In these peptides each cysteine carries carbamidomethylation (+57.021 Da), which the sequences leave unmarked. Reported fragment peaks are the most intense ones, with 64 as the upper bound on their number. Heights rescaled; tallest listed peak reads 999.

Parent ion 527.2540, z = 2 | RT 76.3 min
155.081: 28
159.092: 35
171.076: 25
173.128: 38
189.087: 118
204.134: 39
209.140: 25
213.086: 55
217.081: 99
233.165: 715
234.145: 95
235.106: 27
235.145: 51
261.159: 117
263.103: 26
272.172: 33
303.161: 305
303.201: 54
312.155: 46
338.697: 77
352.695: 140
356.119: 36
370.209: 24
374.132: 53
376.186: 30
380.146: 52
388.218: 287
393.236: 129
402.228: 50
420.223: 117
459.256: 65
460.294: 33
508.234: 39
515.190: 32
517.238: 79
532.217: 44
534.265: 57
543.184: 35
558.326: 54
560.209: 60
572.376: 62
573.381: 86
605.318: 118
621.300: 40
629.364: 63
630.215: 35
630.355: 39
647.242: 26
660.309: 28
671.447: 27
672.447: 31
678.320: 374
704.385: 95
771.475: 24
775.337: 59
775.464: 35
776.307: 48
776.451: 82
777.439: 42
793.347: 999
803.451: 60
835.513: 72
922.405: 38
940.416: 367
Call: LFDGSNWSK
Estimated probability: 0.99
Other possibilities: none in contention
Modified residues: none | Molecular formula: C48H68N12O15 | Mass error: +0.7 ppm | Intensity explained: 52% | Bond coverage: 7 of 8 | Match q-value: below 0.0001 | Precursor neutral mass: 1052.493 Da | Order not shown by the fragments: S8-K9
Ions assigned:
m/z 159.092: immonium W
m/z 233.165: a2
m/z 234.145: y2
m/z 235.106: internal FD-CO
m/z 261.159: b2
m/z 263.103: internal FD
m/z 374.132: internal DGSN
m/z 376.186: b3
m/z 420.223: y3
m/z 517.238: y4-NH3
m/z 534.265: y4
m/z 621.300: y5
m/z 660.309: y6-H2O
m/z 678.320: y6
m/z 775.337: y7-H2O
m/z 793.347: y7
m/z 922.405: y8-H2O
m/z 940.416: y8
Likely interfering peptide: RVHPDVVFAVAPGSK, 3+, precursor 526.96. Ions: y4 388.218, b3 393.236, y5 459.256, y6 558.326, b5 605.318, y7 629.364, b6 704.385, b7 803.451

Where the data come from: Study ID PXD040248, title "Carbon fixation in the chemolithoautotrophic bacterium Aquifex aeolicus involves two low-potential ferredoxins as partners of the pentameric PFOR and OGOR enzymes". This one is from Aquifex aeolicus. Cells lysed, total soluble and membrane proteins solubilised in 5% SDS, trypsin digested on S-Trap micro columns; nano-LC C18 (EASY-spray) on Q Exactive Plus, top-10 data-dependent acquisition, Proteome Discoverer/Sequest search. The sample: strain: VF5; material: cells; medium: SME mineral medium with thiosulfate under H2/CO2; time: late exponential phase; extract: total protein extract (5% SDS), S-Trap digestion. Protease for the digest: trypsin. Method used for fragmentation: HCD.